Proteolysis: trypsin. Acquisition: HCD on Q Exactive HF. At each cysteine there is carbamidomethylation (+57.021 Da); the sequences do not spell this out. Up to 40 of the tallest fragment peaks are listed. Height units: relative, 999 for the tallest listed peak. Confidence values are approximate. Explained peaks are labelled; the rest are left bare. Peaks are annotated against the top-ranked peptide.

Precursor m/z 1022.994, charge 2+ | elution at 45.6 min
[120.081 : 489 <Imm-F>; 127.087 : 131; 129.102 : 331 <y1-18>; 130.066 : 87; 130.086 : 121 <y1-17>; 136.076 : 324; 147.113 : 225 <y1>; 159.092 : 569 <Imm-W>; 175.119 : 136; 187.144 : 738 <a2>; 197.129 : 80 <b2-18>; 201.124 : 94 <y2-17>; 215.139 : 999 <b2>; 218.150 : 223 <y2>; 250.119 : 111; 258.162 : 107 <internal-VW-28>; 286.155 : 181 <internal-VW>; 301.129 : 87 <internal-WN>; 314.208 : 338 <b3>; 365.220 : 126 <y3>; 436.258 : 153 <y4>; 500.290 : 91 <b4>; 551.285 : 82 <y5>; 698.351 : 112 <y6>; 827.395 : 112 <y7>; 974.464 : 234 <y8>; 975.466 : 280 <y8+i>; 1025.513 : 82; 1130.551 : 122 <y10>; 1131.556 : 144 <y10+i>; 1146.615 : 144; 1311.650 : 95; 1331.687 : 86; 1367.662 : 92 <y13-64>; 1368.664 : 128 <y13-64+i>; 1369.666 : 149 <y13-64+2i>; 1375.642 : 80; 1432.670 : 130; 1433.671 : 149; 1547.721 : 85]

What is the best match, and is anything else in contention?
TIVWNGPM(ox)GVFEFDAFAK
Probability correct: 99%

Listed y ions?
y1, y2, y3, y4, y5, y6, y7, y8 and y10.

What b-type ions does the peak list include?
b2, b3 and b4.